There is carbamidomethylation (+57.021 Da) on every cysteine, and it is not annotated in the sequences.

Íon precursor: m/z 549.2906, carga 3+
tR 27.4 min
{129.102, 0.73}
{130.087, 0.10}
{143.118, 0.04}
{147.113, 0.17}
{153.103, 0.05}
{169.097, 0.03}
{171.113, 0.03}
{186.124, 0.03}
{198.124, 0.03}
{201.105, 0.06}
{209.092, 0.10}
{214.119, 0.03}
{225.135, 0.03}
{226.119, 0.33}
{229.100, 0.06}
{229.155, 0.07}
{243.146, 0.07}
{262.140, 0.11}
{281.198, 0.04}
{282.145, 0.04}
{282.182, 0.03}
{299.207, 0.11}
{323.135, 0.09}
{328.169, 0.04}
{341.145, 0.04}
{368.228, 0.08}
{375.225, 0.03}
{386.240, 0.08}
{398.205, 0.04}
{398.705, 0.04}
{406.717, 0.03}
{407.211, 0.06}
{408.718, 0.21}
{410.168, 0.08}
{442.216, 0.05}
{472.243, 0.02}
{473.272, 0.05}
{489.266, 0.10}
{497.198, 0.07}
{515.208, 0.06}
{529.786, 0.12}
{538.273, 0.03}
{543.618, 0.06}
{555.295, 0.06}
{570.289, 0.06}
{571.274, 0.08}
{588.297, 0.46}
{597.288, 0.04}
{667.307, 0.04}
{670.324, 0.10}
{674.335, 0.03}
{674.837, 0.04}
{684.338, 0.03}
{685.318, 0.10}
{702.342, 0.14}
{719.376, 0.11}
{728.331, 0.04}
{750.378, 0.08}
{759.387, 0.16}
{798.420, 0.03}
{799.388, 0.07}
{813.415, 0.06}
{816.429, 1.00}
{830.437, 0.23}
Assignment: KGLSSDNKPMVNLDK, probability 99%
Modified residues: none | Elemental formula: C69H120N20O24S | Theoretical neutral mass: 1644.8505 Da | From protein: SAP domain-containing ribonucleoprotein (SARNP, P82979) | Protein's organism: Homo sapiens | Observed mass: 1644.850 Da | Residues the ladder does not order: M10-V11
Assigned peaks:
{129.102, 0.73} [y1-H2O]
{130.087, 0.10} [y1-NH3]
{143.118, 0.04} [internal GL-CO]
{147.113, 0.17} [y1]
{153.103, 0.05} [?]
{169.097, 0.03} [b2-NH3]
{171.113, 0.03} [internal GL]
{186.124, 0.03} [b2]
{198.124, 0.03} [?]
{201.105, 0.06} [internal PM-CO]
{209.092, 0.10} [?]
{214.119, 0.03} [internal VN]
{225.135, 0.03} [?]
{226.119, 0.33} [?]
{229.100, 0.06} [internal PM]
{229.155, 0.07} [?]
{243.146, 0.07} [internal NK]
{262.140, 0.11} [y2]
{281.198, 0.04} [b3-H2O]
{282.145, 0.04} [?]
{282.182, 0.03} [b3-NH3]
{299.207, 0.11} [b3]
{323.135, 0.09} [?]
{328.169, 0.04} [internal PMV]
{341.145, 0.04} [?]
{368.228, 0.08} [b4-H2O]
{375.225, 0.03} [y3]
{386.240, 0.08} [b4]
{398.205, 0.04} [?]
{398.705, 0.04} [?]
{406.717, 0.03} [b8-H2O++]
{407.211, 0.06} [b8-NH3++]
{408.718, 0.21} [y7++]
{410.168, 0.08} [?]
{442.216, 0.05} [?]
{472.243, 0.02} [y4-NH3]
{473.272, 0.05} [b5]
{489.266, 0.10} [y4]
{497.198, 0.07} [?]
{515.208, 0.06} [?]
{529.786, 0.12} [y9++]
{538.273, 0.03} [?]
{543.618, 0.06} [p-NH3+++]
{555.295, 0.06} [internal PMVNL]
{570.289, 0.06} [b6-H2O]
{571.274, 0.08} [b6-NH3]
{588.297, 0.46} [b6]
{597.288, 0.04} [?]
{667.307, 0.04} [?]
{670.324, 0.10} [internal PMVNLD]
{674.335, 0.03} [y12++]
{674.837, 0.04} [y12++ 13C]
{684.338, 0.03} [b7-H2O]
{685.318, 0.10} [b7-NH3]
{702.342, 0.14} [b7]
{719.376, 0.11} [y6]
{728.331, 0.04} [?]
{750.378, 0.08} [b14++]
{759.387, 0.16} [y14++]
{798.420, 0.03} [y7-H2O]
{799.388, 0.07} [?]
{813.415, 0.06} [b8-NH3]
{816.429, 1.00} [y7]
{830.437, 0.23} [b8]

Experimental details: This one is from Homo sapiens. Which fragmentation method? HCD.